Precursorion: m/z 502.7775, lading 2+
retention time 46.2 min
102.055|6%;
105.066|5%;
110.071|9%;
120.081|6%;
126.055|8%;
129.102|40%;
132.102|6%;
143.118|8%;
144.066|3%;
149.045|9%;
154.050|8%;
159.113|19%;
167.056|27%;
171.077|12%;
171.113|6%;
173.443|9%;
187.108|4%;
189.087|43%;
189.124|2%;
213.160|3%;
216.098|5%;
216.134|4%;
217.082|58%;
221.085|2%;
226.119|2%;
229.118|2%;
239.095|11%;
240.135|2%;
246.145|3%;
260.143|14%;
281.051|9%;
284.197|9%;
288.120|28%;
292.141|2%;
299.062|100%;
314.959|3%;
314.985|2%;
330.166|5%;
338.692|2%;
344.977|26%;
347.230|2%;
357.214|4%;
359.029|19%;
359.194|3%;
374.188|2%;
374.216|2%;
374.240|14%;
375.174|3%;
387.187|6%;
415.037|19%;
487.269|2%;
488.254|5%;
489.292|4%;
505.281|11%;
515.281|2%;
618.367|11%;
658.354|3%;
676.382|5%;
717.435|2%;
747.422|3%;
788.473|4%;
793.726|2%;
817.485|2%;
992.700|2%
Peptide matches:
#1 SEAVIMKNL | 0.99
Modifications: none
Monoisotopic mass: 1003.5372 Da
Precursor mass error: +3.2 ppm
Matched intensity: 33%
Bond coverage: 7 of 8
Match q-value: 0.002
From protein: Protein-tyrosine kinase 2-beta (PTK2B, Q14289)
Location: 473-481
Organism: Homo sapiens
Neutral mass: 1003.540 Da
Order not fixed by the main ion series: S1-E2
Identified fragments: 132.10 -> y1; 246.15 -> y2; 374.24 -> y3; 505.28 -> y4; 618.37 -> y5; 717.44 -> y6; 788.47 -> y7; 217.08 -> b2; 288.12 -> b3; 387.19 -> b4; 229.12 -> y2-NH3; 357.21 -> y3-NH3; 487.27 -> y4-H2O; 488.25 -> y4-NH3; 189.09 -> a2; 359.19 -> a4; 284.20 -> int(AVI); 374.19 -> int(MKN); 102.06 -> imm. E

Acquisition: Organism(s): Homo sapiens. Digestion enzyme: none used. Data were collected on Orbitrap Fusion.